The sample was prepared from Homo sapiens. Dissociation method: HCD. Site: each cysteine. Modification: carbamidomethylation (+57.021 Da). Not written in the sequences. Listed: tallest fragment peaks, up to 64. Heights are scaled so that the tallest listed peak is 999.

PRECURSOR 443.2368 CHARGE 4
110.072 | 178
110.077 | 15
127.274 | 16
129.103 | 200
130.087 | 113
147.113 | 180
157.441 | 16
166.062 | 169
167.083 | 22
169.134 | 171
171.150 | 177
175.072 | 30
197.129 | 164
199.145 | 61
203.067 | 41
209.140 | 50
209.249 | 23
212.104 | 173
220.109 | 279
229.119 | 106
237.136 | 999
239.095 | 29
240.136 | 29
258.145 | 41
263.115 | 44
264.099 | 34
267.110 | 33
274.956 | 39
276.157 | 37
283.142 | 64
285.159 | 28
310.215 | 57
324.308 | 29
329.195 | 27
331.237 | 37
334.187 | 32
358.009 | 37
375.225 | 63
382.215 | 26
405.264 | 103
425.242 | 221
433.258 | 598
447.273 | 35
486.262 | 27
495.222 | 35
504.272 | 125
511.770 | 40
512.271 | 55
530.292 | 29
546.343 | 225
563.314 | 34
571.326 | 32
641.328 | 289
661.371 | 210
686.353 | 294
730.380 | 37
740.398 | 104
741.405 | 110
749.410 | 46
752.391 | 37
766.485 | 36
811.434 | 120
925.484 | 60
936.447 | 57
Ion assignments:
imm. H 110.07
y1-H2O 129.10
y1-NH3 130.09
y1 147.11
internal PV-CO 169.13
internal DS-CO 175.07
internal PV 197.13
internal DS 203.07
a2 209.14
internal PN 212.10
internal LD 229.12
b2 237.14
y2-H2O 258.15
internal HE 267.11
y2 276.16
internal PNA 283.14
internal NAV 285.16
internal PVL 310.22
b3 334.19
y3 375.23
a4 405.26
internal PVLD 425.24
b4 433.26
internal HPVL 447.27
y4-H2O 486.26
internal HEVE 495.22
y4 504.27
y9++ 511.77
internal PVLDS 512.27
b5 546.34
y5 641.33
b6 661.37
y6 740.40
y7 811.43
y8 925.48
Peptide candidates:
#1 VHPVLDSPNAVHEVEK (0.99)
PTMs: none; Monoisotopic mass: 1768.9108 Da; Precursor mass error: +4.1 ppm; Measured neutral mass: 1768.918 Da